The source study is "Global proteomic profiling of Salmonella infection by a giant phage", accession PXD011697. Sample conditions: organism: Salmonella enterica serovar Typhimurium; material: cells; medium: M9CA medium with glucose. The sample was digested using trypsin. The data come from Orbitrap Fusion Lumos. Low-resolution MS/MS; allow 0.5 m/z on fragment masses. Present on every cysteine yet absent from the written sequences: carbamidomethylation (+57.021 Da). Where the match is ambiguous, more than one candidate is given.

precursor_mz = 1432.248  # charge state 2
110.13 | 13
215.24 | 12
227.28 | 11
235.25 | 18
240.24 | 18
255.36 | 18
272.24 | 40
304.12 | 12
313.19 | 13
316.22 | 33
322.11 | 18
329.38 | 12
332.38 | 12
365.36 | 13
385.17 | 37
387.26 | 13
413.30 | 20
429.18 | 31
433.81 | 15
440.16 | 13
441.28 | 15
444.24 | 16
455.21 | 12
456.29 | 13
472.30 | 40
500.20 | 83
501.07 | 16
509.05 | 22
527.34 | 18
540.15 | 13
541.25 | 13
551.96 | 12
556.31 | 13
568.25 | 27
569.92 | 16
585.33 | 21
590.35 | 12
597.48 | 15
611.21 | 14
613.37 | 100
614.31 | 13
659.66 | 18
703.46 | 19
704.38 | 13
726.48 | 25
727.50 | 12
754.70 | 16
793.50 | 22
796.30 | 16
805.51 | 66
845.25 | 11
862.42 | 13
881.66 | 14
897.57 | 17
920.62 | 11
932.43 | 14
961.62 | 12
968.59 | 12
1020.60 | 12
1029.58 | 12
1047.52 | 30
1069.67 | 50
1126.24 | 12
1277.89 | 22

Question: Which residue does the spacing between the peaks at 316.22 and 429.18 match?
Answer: A gap of 112.96 fits leucine or isoleucine (L/I), residue mass 113.08.

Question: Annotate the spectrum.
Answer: y(2) at 272.24; y(3) at 385.17; y(7) at 805.51; y(8) at 920.62; y(11) at 1277.89; y(12)(2+) at 703.46; y(18)(2+) at 1069.67; y(19)(2+) at 1126.24; b(3) at 316.22; b(4) at 429.18; b(5) at 500.20; b(6) at 613.37; b(7) at 726.48; b(10) at 1047.52; b(10)-H2O at 1029.58; a(5) at 472.30; a(6) at 585.33; imm(H) at 110.13; b(5) isotope at 501.07; b(6) isotope at 614.31; b(7) isotope at 727.50

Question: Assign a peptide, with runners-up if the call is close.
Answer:
#1 AEDIALLPSHPQWQPIFDTYGVLPR	high

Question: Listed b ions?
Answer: b3, b4, b5, b6, b7 and b10.

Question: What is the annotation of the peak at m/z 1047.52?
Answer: The identity of the m/z 1047.52 peak is b(10): the first 10 residues (AEDIALLPSH), charge 1+.

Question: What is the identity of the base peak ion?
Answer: m/z 613.37 corresponds to b(6), i.e. the first 6 residues (AEDIAL), charge 1+.

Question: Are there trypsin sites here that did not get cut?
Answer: No site was missed.